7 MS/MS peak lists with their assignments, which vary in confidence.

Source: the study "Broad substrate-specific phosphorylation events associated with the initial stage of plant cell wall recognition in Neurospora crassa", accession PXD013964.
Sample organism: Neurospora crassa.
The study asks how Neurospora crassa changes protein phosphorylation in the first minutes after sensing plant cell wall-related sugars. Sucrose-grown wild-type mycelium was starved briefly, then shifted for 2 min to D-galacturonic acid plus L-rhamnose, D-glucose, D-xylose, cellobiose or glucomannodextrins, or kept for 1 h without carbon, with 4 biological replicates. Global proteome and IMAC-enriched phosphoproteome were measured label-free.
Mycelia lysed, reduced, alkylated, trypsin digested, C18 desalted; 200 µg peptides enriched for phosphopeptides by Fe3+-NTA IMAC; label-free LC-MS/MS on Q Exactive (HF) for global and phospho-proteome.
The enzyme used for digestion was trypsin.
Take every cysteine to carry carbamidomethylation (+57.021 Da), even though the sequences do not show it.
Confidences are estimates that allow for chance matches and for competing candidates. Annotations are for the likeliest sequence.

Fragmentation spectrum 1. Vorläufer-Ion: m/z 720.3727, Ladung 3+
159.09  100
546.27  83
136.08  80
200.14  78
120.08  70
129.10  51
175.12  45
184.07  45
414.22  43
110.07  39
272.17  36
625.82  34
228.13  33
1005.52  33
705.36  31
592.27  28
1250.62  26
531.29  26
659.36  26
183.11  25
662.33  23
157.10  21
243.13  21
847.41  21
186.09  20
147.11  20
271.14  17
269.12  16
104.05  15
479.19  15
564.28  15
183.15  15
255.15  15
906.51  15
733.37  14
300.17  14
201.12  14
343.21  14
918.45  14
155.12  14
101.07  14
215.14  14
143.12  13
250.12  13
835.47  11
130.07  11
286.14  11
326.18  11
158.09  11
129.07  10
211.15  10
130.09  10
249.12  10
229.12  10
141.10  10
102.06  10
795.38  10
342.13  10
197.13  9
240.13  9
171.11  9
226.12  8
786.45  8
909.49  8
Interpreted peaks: 101.07 immonium Q, 104.05 immonium M, 136.08 immonium Y, 143.12 a2+, 158.09 y1-NH3+, 171.11 b2+, 175.12 y1+, 326.18 y3-NH3+, 343.21 y3+, 531.29 y5+, 662.33 y6+, 733.37 y7+, 847.41 y8+, 918.45 y9+
Best match: GLPPLGTIAGQAYANAMSTPAR with an M+2 precursor (low, 55%); alternatively GLPPLGTIAGQ(+0.98)AYANAMSTPAR with an M+1 precursor (very low, 35%)
Either deamidation, or the instrument picked a heavier isotope.

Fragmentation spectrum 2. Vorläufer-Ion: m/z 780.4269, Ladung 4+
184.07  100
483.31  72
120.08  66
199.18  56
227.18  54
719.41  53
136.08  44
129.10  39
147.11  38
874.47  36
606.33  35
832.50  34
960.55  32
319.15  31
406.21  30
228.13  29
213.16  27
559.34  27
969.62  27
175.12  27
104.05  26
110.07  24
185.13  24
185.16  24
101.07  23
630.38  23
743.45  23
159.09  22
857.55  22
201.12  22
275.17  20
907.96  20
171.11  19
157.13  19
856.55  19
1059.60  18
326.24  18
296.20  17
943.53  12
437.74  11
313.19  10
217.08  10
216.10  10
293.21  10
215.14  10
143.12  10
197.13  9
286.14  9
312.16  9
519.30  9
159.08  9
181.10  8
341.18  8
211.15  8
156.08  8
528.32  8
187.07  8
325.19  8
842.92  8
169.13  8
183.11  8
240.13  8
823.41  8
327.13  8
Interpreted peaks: 101.07 immonium Q, 104.05 immonium M, 110.07 immonium H, 129.10 y1-H2O+, 143.12 a2+, 147.11 y1+, 159.09 immonium W, 171.11 b2+, 201.12 y2-NH3+, 216.10 internal GGT, 275.17 y3+, 326.24 internal LLV, 406.21 y4+, 519.30 y5+, 606.33 y6+, 719.41 y7+, 832.50 y8+, 907.96 b20-H2O++, 943.53 y9-NH3+, 960.55 y9+
Best match: LGISEGPWALVHAAAGGTGSLLVQILSIMGAK with an M+1 precursor (fairly high, 85%); alternatively another sequence or form (very low, 15%)

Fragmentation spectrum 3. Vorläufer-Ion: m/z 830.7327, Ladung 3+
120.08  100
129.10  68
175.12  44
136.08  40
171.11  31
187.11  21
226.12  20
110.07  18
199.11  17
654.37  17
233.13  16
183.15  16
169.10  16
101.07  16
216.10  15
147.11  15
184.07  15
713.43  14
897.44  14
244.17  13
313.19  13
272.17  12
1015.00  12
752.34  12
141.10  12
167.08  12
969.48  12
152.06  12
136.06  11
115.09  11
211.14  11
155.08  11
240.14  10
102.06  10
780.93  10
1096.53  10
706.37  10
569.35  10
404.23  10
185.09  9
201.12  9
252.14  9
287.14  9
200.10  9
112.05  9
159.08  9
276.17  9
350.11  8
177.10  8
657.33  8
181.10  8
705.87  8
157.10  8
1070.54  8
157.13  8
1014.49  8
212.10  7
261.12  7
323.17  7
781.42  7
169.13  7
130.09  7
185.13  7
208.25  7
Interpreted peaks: 101.07 immonium Q, 102.06 immonium E, 120.08 immonium F, 129.10 y1-H2O+, 130.09 y1-NH3+, 147.11 y1+, 157.10 y3-H3PO4++, 216.10 internal TGG, 244.17 y2+, 276.17 b2+, 313.19 y3-H3PO4+, 404.23 b3+, 654.37 y6-H3PO4+, 752.34 y6+, 969.48 y10-H3PO4+, 1070.54 y11-H3PO4+
Best match: FKQALESQ(+0.98)ALGFTGGNSPMLS(+79.97)PK with an M+1 precursor (low, 55%); alternatively FKQALESQALGFTGGNSPMLS(+79.97)PK with an M+2 precursor (very low, 30%); alternatively FKQ(+0.98)ALESQALGFTGGNSPMLS(+79.97)PK with an M+1 precursor (very low, 5%)
Either deamidation, or the instrument picked a heavier isotope.

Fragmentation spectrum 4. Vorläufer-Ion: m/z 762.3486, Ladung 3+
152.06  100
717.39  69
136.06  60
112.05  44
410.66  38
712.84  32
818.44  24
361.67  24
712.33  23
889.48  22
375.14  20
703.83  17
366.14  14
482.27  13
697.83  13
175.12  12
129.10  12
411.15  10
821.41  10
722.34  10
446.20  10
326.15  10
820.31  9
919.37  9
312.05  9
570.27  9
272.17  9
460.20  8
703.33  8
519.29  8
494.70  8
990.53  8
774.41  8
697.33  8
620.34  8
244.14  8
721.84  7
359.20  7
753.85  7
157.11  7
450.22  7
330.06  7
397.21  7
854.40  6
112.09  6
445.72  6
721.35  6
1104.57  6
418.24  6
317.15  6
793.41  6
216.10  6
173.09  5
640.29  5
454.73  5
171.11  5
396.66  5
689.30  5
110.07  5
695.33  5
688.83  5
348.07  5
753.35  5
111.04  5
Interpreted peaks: 110.07 immonium H, 112.09 immonium R-NH3, 157.11 y1-H2O+, 171.11 internal AV, 173.09 internal TA, 175.12 y1+, 216.10 internal NT, 244.14 b2+, 326.15 b6-H3PO4++, 359.20 y7++, 361.67 b7-H3PO4++, 366.14 b6-H2O++, 375.14 b6++, 410.66 b7++, 418.24 y4+, 450.22 b4-H3PO4+, 454.73 b9-H3PO4++, 460.20 b8++, 494.70 b9-H2O++, 519.29 y5+, 620.34 y6+, 717.39 y7+, 722.34 b7-H3PO4+, 818.44 y8+, 820.31 b7+, 821.41 b8-H3PO4+, 889.48 y9+, 919.37 b8+, 990.53 y10+, 1104.57 y11+
Best match: RSS(+79.97)HSNAVSSSNTATPTTATAR with an M+1 precursor (low, 50%); alternatively RSSHS(+79.97)NAVSSSNTATPTTATAR with an M+1 precursor (very low, 35%); alternatively RS(+79.97)SHSNAVSSSNTATPTTATAR with an M+1 precursor (very low, 10%)
Localization is not certain.

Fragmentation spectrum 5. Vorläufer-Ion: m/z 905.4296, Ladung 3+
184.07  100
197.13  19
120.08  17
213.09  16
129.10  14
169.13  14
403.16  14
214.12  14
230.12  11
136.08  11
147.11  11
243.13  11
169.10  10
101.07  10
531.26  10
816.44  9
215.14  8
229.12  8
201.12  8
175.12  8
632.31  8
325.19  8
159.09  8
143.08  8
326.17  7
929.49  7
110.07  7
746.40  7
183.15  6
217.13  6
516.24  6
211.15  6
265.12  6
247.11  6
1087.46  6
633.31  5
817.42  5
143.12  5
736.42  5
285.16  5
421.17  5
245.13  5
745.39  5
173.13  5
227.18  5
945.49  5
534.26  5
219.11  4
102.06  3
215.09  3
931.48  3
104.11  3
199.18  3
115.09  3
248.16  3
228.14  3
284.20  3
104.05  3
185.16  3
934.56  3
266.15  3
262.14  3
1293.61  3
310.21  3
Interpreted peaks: 101.07 immonium Q, 102.06 a1+, 104.05 immonium M, 120.08 immonium F, 129.10 y1-H2O+, 136.08 immonium Y, 147.11 y1+, 262.14 y2+, 265.12 a2+, 403.16 b3-H2O+, 421.17 b3+, 516.24 b4-H2O+, 534.26 b4+
Best match: EYQLLVDLLEAASNN(+0.98)NLEM(+15.99)FQDK (very low, 15%); alternatively EYQLLVDLLEAASN(+0.98)NNLEM(+15.99)FQDK (very low, 15%); alternatively EYQLLVDLLEAASNNN(+0.98)LEM(+15.99)FQDK (very low, 15%); alternatively another sequence or form (low, 55%)

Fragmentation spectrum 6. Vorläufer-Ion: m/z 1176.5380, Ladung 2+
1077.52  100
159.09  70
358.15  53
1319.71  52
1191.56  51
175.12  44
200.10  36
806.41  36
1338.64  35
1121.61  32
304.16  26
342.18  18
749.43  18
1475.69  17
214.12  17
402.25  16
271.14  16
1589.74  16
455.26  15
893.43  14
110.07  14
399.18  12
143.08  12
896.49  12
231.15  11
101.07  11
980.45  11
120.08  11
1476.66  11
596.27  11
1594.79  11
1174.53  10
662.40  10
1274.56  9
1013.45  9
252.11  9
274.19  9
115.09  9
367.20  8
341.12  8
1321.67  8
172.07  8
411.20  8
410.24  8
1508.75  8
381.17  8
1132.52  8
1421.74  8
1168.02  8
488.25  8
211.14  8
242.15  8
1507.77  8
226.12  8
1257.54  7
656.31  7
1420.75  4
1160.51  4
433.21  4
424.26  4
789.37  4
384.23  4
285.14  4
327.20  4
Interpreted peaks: 110.07 immonium H, 120.08 immonium F, 159.09 immonium W, 172.07 b2+, 175.12 y1+, 211.14 internal PL, 214.12 internal VN, 252.11 internal NH, 271.14 internal GVN, 285.14 internal HF, 304.16 y2+, 341.12 b3-NH3+, 358.15 b3+, 399.18 internal NHF, 433.21 y3+, 596.27 y4+, 789.37 y6-NH3+, 806.41 y6+, 893.43 y7+, 980.45 y8+, 1013.45 b9+, 1077.52 y9+, 1160.51 b10+, 1174.53 y10-NH3+, 1191.56 y10+, 1257.54 b11-NH3+, 1274.56 b11+, 1338.64 y11+, 1475.69 y12+, 1589.74 y13+
Best match: NGWFTGVNHFNPSSPLYEER with an M+1 precursor (high, 99%)

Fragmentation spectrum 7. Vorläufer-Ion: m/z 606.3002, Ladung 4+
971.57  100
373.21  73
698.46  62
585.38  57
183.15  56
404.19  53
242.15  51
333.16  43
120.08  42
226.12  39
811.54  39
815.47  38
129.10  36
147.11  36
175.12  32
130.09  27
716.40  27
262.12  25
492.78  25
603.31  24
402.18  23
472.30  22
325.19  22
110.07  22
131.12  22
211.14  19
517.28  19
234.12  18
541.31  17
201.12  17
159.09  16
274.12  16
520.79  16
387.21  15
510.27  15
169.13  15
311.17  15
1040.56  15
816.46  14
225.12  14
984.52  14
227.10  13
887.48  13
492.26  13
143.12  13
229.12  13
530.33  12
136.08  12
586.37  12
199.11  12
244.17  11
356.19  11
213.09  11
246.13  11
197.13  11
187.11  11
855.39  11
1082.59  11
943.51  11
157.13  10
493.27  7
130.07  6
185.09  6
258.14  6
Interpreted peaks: 110.07 immonium H, 120.08 immonium F, 129.10 y1-H2O+, 130.07 y2-NH3++, 130.09 y1-NH3+, 136.08 immonium Y, 147.11 y1+, 187.11 y3++, 234.12 a2+, 258.14 y2-H2O+, 262.12 b2+, 333.16 b3+, 404.19 b4+, 492.26 y4-H2O+, 510.27 y4+, 517.28 b5+
Best match: NFAAIPVPLSEEDDYHIHPEK with an M+1 precursor (fairly high, 90%)